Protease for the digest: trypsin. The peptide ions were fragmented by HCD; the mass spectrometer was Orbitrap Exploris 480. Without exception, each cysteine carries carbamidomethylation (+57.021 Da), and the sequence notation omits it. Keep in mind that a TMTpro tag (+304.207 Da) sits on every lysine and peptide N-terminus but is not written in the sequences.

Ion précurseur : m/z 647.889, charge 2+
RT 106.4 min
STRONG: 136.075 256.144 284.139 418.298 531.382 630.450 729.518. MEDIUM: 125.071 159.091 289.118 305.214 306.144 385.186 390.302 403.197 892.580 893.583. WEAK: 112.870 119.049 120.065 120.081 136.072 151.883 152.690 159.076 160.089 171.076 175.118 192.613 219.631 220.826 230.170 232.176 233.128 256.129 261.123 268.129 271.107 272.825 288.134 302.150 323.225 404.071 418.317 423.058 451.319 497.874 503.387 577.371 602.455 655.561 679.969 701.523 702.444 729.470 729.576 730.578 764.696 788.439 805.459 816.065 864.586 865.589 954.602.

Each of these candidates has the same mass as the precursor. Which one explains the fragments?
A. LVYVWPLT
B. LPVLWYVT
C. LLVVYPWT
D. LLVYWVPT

The answer is LLVVYPWT, option C. How many b and y ions match? 2 for A, 2 for B, 8 for C and 4 for D.

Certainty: 99%
Ion assignments: 120.065 [y1]; 306.144 [y2]; 403.197 [y3]; 418.298 [b1]; 531.382 [b2]; 630.450 [b3]; 729.518 [b4]; 892.580 [b5]; 288.134 [y2-H2O]; 385.186 [y3-H2O]; 390.302 [a1]; 503.387 [a2]; 602.455 [a3]; 701.523 [a4]; 864.586 [a5]; 233.128 [YP-CO internal]; 256.144 [PW-CO internal]; 261.123 [YP internal]; 284.139 [PW internal]; 136.075 [imm. Y]; 159.091 [imm. W]; 305.214 [intact tag]